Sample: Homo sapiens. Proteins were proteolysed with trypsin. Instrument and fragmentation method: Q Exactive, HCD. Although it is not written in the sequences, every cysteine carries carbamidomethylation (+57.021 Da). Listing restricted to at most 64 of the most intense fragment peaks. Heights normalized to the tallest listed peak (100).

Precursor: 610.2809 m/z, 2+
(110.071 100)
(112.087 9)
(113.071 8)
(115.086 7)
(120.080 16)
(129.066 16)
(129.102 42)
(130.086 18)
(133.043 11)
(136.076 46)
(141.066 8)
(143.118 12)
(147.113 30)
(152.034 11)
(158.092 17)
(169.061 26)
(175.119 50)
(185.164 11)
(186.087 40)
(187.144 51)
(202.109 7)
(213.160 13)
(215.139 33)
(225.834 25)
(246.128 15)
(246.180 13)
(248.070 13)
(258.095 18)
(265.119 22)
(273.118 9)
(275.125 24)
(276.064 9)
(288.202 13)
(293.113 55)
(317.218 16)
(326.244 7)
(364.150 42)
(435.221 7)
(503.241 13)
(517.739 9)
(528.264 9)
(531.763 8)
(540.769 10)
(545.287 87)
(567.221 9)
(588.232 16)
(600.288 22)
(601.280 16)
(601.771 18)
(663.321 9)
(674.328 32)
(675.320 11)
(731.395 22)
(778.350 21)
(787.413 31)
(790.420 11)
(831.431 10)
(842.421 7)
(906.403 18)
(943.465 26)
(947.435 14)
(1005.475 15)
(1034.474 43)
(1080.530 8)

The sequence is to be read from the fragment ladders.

A precursor at m/z 610.2809 with charge 2+ means a neutral mass of 1218.547 Da.

y series, read from the C-terminus, beginning at water plus a proton (19.018):
y1 175.119: +156.101 = R
y2 288.202: +113.083 = L/I
y4 545.287: +257.085 = a gap (could be C(+57.02) + P, or E + Q, in either order)
y5 674.328: +129.041 = E
y6 787.413: +113.085 = L/I
y7 947.435: +160.022 = C(+57.02)
y8 1034.474: +87.039 = S
From the last y ion up to MH+: 185.08 = a gap (could be A + N, or G + Q, in either order)

b series, read from the N-terminus, starting from a proton (1.007):
b2 186.087: +185.080 = a gap (could be A + N, or G + Q, in either order)
b3 273.118: +87.031 = S

That gives [gap 185.080]SCLE[gap 257.085]LR; these steps do not settle the rest. Any L could be I.

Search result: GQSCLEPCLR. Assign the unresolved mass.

The gap of 185.080 is GQ, calculated 185.080.
The gap of 257.085 is PC(cam), calculated 257.083.
The whole peptide comes to 1218.549 Da, against 1218.547 measured.

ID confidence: confident, 99%
Peak labels: imm. R-NH3 = 112.087, imm. C(cam) = 133.043, a2 = 158.092, b2-NH3 = 169.061, y1 = 175.119, b2 = 186.087, b3 = 273.118, y2 = 288.202, y8 2+ = 517.739, y4-NH3 = 528.264, y4 = 545.287, p-H2O 2+ = 601.280, p-NH3 2+ = 601.771, y5 = 674.328, y6 = 787.413, y7 = 947.435, y8 = 1034.474